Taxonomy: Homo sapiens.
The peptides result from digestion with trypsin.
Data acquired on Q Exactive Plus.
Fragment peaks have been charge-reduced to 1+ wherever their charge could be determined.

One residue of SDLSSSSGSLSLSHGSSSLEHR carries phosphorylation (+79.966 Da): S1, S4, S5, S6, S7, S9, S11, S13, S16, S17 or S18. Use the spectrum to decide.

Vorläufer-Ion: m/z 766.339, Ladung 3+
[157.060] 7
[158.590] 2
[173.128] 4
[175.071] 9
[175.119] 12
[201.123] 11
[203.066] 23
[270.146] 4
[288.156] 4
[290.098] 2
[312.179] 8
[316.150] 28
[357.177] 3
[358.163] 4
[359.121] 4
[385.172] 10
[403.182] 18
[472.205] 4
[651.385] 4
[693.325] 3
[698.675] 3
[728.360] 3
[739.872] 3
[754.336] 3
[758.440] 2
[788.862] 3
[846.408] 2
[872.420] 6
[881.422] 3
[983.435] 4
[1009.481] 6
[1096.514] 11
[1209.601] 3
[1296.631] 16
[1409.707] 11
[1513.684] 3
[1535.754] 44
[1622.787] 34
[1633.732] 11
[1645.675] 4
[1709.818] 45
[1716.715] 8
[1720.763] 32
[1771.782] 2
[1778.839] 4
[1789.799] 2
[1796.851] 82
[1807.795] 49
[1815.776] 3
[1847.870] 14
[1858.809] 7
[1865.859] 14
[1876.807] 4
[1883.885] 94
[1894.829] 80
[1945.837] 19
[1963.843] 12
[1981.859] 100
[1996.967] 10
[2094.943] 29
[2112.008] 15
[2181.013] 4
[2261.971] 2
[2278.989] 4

Looking at y14++ at 788.862 and y15 at 1633.732, the match is with S9, not with S7. Evidence: y12 at 1296.631 and y13 at 1409.707. Fits S9. Does not fit S11. Fits S9, not S6: y14++ at 788.862, y15 at 1633.732 and y16 at 1720.763. The position is S9, as in SDLSSSSGS(+79.97)LSLSHGSSSLEHR.

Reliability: firm
Peak identities:
- 1981.859: y19
- 1883.885: y19-H3PO4
- 1796.851: y18-H3PO4
- 1894.829: y18
- 1807.795: y17
- 1709.818: y17-H3PO4
- 1535.754: y15-H3PO4
- 1622.787: y16-H3PO4
- 1720.763: y16
- 2094.943: y20
- 316.150: b3
- 203.066: b2
- 403.182: b4
- 1296.631: y12
- 2112.008: y21-H3PO4
- 1963.843: y19-H2O
- 175.119: y1
- 1633.732: y15
- 1409.707: y13
- 201.123: LS internal
- 1096.514: y10
- 385.172: b4-H2O
- 1996.967: y20-H3PO4
- 175.071: a2
- 312.179: y2
- 1009.481: y9
- 872.420: y8
- 288.156: a3
- 1876.807: y18-H2O
- 173.128: LS-CO internal
- 472.205: b5-H2O
- 788.862: y14++
- 1209.601: y11
- 739.872: y14-H3PO4++
- 1789.799: y17-H2O